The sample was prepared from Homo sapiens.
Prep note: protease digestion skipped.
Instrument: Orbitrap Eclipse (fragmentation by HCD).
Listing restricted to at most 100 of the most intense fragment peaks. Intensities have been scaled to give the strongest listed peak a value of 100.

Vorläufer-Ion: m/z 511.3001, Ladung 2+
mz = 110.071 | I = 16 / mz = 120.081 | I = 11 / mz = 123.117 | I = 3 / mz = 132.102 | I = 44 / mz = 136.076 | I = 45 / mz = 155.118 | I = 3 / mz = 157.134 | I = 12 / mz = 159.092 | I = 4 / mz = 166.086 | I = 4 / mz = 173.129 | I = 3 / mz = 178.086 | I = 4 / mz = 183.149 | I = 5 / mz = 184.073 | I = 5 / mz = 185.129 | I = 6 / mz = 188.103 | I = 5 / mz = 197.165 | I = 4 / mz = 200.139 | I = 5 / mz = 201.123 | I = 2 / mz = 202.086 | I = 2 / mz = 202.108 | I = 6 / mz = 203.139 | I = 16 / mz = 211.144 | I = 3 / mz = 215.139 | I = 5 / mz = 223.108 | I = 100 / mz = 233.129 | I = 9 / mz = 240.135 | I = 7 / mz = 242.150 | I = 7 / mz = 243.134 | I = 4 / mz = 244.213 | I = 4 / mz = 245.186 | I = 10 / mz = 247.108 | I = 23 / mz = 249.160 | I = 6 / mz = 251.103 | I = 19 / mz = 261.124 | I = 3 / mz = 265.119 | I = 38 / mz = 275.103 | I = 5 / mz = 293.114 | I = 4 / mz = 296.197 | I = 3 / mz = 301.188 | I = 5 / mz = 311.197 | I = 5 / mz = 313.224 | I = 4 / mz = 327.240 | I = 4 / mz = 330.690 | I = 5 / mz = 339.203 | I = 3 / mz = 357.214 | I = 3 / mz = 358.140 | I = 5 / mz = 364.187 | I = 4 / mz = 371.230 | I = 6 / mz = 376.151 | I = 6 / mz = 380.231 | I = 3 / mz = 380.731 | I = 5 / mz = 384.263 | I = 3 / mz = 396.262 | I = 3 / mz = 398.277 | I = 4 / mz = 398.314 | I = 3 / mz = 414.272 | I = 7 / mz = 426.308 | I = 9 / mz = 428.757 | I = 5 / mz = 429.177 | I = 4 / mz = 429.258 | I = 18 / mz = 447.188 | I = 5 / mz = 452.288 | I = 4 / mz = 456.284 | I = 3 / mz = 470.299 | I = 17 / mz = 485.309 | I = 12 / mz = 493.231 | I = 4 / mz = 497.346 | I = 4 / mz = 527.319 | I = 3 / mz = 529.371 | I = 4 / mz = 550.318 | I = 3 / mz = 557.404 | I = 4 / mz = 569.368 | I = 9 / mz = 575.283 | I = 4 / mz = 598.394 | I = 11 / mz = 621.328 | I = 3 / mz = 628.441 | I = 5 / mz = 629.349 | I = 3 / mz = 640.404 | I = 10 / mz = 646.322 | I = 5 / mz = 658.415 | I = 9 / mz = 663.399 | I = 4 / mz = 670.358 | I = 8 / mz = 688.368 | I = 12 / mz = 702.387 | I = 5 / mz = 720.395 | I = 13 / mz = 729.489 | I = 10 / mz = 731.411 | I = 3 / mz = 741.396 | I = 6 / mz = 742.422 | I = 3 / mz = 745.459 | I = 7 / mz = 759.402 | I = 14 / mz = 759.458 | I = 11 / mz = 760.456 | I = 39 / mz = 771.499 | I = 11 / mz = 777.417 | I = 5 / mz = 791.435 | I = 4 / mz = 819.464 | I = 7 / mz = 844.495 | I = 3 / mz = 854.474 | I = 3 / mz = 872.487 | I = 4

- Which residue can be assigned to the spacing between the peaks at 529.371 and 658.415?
  A residue mass of 129.043, that of glutamate (E), matches the observed gap of 129.044.

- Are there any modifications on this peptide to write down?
  No reportable modification.

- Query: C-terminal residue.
  Residue: leucine or isoleucine (L/I).

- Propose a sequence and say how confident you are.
  SYLEKVVAI
Probability correct: 0.99

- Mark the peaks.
  132.102  y1+
203.139  y2+
529.371  y5+
658.415  y6+
771.499  y7+
251.103  b2+
364.187  b3+
493.231  b4+
621.328  b5+
720.395  b6+
819.464  b7+
185.129  y2-H2O+
640.404  y6-H2O+
702.387  b6-H2O+
872.487  b8-H2O+
223.108  a2+
327.240  int. KVV
339.203  int. EKV-H2O
357.214  int. EKV
371.230  int. LEK
398.277  int. KVVA
456.284  int. EKVV
470.299  int. LEKV
136.076  imm Y

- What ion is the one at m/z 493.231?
  The annotation at m/z 493.231 is b4+, which stands for the first 4 residues (SYLE), charge 1+.

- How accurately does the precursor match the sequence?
  The theoretical value, m/z 511.3001, yields a relative error of +0.1 ppm.

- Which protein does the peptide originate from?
  Abl interactor 2 (ABI2, Q9NYB9), residues 451 to 459.

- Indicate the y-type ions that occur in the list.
  y1, y2, y5, y6 and y7.